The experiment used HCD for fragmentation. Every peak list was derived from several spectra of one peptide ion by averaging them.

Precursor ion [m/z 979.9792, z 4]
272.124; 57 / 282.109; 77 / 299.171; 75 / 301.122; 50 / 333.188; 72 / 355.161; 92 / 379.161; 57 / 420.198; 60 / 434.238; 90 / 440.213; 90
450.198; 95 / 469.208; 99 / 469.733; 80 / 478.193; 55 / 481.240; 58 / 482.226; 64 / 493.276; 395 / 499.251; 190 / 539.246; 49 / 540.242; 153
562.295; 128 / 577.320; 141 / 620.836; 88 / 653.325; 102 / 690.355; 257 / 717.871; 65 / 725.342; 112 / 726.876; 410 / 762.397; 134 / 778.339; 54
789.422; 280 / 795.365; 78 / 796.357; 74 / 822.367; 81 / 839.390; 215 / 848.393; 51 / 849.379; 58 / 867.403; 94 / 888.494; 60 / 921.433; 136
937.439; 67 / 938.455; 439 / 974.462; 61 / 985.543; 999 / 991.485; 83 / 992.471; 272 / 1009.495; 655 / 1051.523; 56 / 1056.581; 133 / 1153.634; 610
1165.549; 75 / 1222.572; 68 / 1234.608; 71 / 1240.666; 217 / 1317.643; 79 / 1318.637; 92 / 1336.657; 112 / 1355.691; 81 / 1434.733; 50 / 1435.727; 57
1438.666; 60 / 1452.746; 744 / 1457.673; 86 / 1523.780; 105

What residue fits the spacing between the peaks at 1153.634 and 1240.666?
It works out to 87.032, which fits serine (S) (residue mass 87.032).

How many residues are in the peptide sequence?
38 residues long.

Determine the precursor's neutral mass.
The value is 3915.888 Da, the product of (m/z − 1.00728) and 4.

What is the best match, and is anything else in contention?
- PVSTNPENVAPQTPEQNAIADGYAPDSPAPVVQQTSAR: 0.98

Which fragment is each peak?
985.543 → y9
1452.746 → y14
1009.495 → b10
1153.634 → y11
938.455 → b9
726.876 → y14 2+
493.276 → y9 2+
789.422 → y7
992.471 → b10-NH3
690.355 → y6
1240.666 → y12
839.390 → b8
499.251 → b5
540.242 → int(PEQNA)
577.320 → y11 2+
921.433 → b9-NH3
762.397 → y15 2+
1056.581 → y10
562.295 → y5
725.342 → b7
1523.780 → y15
653.325 → int(PEQNAI)
469.208 → int(PEQN)
1318.637 → b13-NH3
355.161 → int(PEQ)
440.213 → int(PENV)
434.238 → y4
620.836 → y12 2+
991.485 → b10-H2O
822.367 → b8-NH3
1355.691 → y13
1317.643 → b13-H2O
299.171 → int(NAI)
333.188 → y3
1234.608 → b12
717.871 → y14-H2O 2+
482.226 → b5-NH3
888.494 → y8
481.240 → b5-H2O
1435.727 → y14-NH3
1434.733 → y14-H2O

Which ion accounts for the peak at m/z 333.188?
At m/z 333.188: y3, corresponding to the last 3 residues (SAR), charge 1+.

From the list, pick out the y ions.
y3, y4, y5, y6, y7, y8, y9, y10, y11, y12, y13, y14 and y15.

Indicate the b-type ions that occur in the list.
b5, b7, b8, b9, b10 and b12.

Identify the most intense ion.
At m/z 985.543 the ion is y9, which denotes the last 9 residues (PVVQQTSAR), charge 1+.